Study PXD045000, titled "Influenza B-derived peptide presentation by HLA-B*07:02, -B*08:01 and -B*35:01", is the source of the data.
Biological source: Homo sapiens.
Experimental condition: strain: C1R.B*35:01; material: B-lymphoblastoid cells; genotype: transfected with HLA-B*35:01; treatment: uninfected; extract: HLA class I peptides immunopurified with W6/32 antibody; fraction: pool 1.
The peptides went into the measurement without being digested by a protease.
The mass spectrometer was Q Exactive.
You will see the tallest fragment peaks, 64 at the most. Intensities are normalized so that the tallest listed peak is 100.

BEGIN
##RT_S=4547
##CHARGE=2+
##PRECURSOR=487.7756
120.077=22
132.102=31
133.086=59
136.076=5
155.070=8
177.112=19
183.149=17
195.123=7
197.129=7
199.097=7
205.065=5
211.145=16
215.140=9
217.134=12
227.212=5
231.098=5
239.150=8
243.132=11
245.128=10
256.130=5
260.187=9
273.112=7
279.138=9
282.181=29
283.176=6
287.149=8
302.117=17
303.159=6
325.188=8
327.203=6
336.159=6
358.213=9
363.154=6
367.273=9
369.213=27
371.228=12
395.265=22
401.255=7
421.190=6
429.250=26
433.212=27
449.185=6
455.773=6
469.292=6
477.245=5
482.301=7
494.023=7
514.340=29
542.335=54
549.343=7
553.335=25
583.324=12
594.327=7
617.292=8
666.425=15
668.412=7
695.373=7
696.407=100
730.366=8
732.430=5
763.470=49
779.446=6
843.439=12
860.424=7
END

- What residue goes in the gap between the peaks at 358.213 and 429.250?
  A difference of 71.037 is observed; it matches alanine (A), residue mass 71.037.

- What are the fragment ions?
  132.10 = y(1) +L, 279.14 = y(2) +M(+15.99), 336.16 = y(3) +G, 433.21 = y(4) +P, 245.13 = b(2) +FP, 358.21 = b(3) +L, 429.25 = b(4) +A, 542.34 = b(5) +L, 696.41 = b(7) +PG, 843.44 = b(8) +M(+15.99), 215.14 = y(2)-CH4SO, 369.21 = y(4)-CH4SO, 482.30 = y(5)-CH4SO, 553.34 = y(6)-CH4SO, 763.47 = y(8)-CH4SO, 779.45 = b(8)-CH4SO, 217.13 = a(2), 401.26 = a(4), 514.34 = a(5), 668.41 = a(7), 455.77 = parent-CH4SO++, 282.18 = int PLA, 302.12 = int PGM(+15.99), 395.27 = int PLAL, 549.34 = int PLALPG

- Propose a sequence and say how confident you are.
  FPLALPGM(+15.99)L
Posterior probability: 0.99